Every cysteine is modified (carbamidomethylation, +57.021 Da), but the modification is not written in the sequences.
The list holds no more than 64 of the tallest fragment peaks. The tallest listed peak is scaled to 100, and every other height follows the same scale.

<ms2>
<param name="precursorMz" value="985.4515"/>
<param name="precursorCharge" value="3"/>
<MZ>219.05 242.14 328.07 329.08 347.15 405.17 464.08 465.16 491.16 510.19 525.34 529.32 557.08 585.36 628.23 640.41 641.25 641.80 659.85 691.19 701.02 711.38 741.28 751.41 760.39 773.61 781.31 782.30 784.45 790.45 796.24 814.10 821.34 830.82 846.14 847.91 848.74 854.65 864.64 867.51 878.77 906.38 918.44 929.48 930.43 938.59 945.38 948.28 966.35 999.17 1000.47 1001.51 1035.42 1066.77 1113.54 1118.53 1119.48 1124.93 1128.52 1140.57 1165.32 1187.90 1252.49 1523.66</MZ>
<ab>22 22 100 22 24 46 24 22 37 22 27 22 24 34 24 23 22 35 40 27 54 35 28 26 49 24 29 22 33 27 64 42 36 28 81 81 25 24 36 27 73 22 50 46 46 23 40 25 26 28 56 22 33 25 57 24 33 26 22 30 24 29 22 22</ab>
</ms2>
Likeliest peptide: AM[+15.9949]WMM[+15.9949]LQQEAPDDYVIATNETHSIK
Confidence in the match: 65%
Other possibilities: AM[+15.9949]WM[+15.9949]MLQQEAPDDYVIATNETHSIK (25%)
Too few site-determining ions to place the modification firmly.
Source protein: GDP-mannose 4,6-dehydratase (gmd, Q118X8)
Residues: 240-264
Protein's organism: Trichodesmium erythraeum
Measured neutral mass: 2953.333 Da
Marked peaks for the first candidate:
ion	m/z
y3 +SIK	347.15
y5 +TH	585.36
y8 +TNE	929.48
y9 +A	1000.47
y10 +I	1113.54
b2 +AM[+15.9949]	219.05
b3 +W	405.17
b6 +MM[+15.9949]L	796.24
b10	1252.49
b13(2+) +PDD	790.45
y2-18	242.14
b7-18	906.38
b8-17	1035.42
b13-18(2+)	781.31
y9+i	1001.51

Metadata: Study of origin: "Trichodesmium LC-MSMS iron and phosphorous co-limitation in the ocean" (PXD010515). The material is from Trichodesmium erythraeum IMS101. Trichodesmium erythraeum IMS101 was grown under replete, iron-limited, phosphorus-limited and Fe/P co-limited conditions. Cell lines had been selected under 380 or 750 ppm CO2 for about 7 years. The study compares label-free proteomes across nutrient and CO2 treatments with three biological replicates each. The protease here was trypsin. Instrument: Orbitrap Fusion. Low-resolution MS/MS; allow 0.5 m/z on fragment masses.